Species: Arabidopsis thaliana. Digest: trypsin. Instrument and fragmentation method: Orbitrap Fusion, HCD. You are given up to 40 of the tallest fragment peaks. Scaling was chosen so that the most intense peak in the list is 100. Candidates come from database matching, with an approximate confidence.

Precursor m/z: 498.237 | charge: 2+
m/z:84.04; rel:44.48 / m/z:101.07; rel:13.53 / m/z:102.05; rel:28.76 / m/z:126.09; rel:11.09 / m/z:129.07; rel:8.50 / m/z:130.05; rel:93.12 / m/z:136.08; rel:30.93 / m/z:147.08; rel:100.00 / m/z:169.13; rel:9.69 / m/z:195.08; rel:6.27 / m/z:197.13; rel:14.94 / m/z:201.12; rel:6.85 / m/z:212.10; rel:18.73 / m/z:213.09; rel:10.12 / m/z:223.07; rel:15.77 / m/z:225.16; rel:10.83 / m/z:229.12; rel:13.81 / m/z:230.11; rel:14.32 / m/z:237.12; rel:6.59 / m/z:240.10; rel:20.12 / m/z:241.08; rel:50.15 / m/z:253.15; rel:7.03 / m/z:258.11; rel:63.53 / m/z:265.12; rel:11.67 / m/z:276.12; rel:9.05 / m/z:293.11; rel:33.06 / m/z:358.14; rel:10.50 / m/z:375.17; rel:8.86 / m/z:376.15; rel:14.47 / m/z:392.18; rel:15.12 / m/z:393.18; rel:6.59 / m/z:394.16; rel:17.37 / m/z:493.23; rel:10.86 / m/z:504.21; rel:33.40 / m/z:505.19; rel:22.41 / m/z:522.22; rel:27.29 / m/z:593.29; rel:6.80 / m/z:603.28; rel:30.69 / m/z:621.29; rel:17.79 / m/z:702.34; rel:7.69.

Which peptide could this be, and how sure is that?
QTYEVVEQ
Conf.: almost certain

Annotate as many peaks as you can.
147.08 -> y1, 276.12 -> y2, 230.11 -> b2, 393.18 -> b3, 522.22 -> b4, 621.29 -> b5, 129.07 -> y1-H2O, 130.05 -> y1-NH3, 258.11 -> y2-H2O, 212.10 -> b2-H2O, 213.09 -> b2-NH3, 375.17 -> b3-H2O, 376.15 -> b3-NH3, 504.21 -> b4-H2O, 505.19 -> b4-NH3, 603.28 -> b5-H2O, 702.34 -> b6-H2O, 101.07 -> a1, 593.29 -> a5, 201.12 -> int EV-CO, 229.12 -> int EV, 237.12 -> int TY-CO, 265.12 -> int TY, 293.11 -> int YE, 392.18 -> int YEV, 394.16 -> int TYE, 493.23 -> int TYEV, 84.04 -> imm(E-H2O), 102.05 -> imm(E), 136.08 -> imm(Y)

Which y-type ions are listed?
y1 and y2.

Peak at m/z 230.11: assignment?
It is b2 at m/z 230.11: the first 2 residues (QT), charge 1+.

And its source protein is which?
DEAD-box ATP-dependent RNA helicase 35 (RH35, Q9LU46), residues 237 to 244.